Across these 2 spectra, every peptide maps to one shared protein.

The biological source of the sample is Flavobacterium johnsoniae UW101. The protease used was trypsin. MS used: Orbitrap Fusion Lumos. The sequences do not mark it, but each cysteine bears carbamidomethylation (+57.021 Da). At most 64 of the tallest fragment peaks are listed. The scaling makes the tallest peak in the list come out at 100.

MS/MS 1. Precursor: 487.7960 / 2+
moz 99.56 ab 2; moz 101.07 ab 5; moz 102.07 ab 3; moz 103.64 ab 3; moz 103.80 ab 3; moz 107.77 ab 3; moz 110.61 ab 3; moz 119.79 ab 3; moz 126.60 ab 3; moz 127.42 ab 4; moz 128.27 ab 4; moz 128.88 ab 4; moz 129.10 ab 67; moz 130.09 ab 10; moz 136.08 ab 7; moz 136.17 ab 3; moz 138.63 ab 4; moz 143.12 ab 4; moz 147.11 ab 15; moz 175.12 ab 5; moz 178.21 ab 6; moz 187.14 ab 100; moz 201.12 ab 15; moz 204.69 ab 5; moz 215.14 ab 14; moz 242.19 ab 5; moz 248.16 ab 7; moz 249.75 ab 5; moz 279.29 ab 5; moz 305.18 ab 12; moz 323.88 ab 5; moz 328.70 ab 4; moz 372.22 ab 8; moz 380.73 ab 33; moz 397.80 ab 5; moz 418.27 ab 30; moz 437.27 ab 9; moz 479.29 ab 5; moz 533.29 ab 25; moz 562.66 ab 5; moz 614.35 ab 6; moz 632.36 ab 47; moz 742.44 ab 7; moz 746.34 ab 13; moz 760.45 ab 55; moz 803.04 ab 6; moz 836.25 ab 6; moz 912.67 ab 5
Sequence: TLKVDIGTK (0.99)
Peak identities:
  187.14 a2
  129.10 y1-18
  760.45 y7
  632.36 y6
  380.73 y7^2
  418.27 y4
  533.29 y5
  147.11 y1
  201.12 y4-17^2
  215.14 b2
  305.18 y3
  130.09 y1-17
  437.27 y8^2
  372.22 y7-17^2
  248.16 y2
  742.44 y7-18
  614.35 y6-18
  479.29 precursor-17^2
  242.19 LK internal

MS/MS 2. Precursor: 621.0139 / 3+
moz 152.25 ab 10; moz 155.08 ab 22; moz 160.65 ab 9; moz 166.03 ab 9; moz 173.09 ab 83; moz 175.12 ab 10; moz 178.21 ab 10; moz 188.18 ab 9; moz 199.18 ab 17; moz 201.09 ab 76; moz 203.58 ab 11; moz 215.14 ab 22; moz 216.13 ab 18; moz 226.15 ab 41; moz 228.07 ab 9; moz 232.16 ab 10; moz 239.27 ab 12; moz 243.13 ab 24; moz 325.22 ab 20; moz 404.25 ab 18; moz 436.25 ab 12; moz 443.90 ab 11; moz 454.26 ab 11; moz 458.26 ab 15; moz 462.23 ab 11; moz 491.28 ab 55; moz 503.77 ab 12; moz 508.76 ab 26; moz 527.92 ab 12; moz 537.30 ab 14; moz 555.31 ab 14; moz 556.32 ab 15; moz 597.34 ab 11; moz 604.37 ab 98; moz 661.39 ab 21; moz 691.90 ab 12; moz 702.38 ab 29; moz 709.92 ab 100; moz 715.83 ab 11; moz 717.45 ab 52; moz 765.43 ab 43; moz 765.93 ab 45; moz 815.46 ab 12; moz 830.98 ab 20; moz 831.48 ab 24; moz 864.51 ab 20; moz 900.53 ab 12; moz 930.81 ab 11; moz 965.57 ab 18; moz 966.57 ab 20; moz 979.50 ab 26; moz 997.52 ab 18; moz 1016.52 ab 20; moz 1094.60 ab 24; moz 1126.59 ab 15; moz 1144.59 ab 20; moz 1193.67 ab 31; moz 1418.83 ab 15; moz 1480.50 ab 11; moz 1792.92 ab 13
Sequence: AEIEPKVETFLLSKEK (0.99)
Peak identities:
  709.92 y12^2
  604.37 y5
  173.09 a2
  201.09 b2
  491.28 y4
  717.45 y6
  765.93 y13-17^2
  765.43 y13-18^2
  226.15 PK internal
  1193.67 y10
  702.38 PKVETF internal
  979.50 b9-18
  1094.60 y9
  243.13 EI internal
  831.48 y14^2 isotope
  215.14 EI-28 internal
  661.39 y11^2
  864.51 y7
  830.98 y14^2
  966.57 y8 isotope
  1144.59 b10
  325.22 PKV internal
  216.13 SK internal
  997.52 b9
  965.57 y8
  404.25 y3
  1418.83 y12
  1126.59 b10-18
  458.26 KVET internal
  555.31 PKVET internal
  597.34 y10^2
  454.26 EPKV internal

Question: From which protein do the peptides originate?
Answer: Efflux transporter, RND family, MFP subunit (Fjoh_4286, A5FBW7).

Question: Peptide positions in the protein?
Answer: AEIEPKVETFLLSKEK (31-46), TLKVDIGTK (75-83).

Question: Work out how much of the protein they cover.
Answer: Of 361 residues, they cover 25 (7%).